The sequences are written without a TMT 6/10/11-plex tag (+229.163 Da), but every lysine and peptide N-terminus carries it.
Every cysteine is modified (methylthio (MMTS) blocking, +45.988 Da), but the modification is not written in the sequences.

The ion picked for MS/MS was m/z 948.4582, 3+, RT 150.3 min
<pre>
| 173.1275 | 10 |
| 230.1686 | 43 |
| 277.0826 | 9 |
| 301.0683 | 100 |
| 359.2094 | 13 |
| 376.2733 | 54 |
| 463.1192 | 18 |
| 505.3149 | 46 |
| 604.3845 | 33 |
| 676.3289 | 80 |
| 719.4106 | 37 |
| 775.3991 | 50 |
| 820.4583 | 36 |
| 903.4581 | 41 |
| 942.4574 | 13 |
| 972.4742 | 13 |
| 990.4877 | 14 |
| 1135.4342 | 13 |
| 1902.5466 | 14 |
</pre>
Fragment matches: y1 (376.2733) | y2 (505.3149) | y3 (604.3845) | y4 (719.4106) | y5 (820.4583) | b1 (359.2094) | b4 (676.3289) | b5 (775.3991) | b6 (903.4581) | b7 (990.4877) | b7-H2O (972.4742) | parent-H2O 3+ (942.4574) | int EM[+15.9949] (277.0826) | cleaved tag (230.1686)
Top candidate: ESTEVQSLSLEEGEM[+15.9949]ETDVEK
Match confidence: 0.99
Molecular formula: C112[13C]8H197N25[15N]2O49S
Cleavages seen: 10 of 20
Species: Rattus norvegicus
Neutral mass: 2842.353 Da
Order not fixed by the main ion series: S2-E4, L8-E16

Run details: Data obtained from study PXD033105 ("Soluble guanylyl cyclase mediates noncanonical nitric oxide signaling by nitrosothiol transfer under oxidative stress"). Species in the dataset: Mus musculus and Rattus norvegicus. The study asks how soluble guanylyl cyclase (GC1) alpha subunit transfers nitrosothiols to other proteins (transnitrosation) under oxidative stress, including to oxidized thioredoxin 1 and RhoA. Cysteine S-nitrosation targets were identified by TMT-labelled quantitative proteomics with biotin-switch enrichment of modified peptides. The peptides come from proteins digested with trypsin. Instrument of acquisition: Q Exactive HF.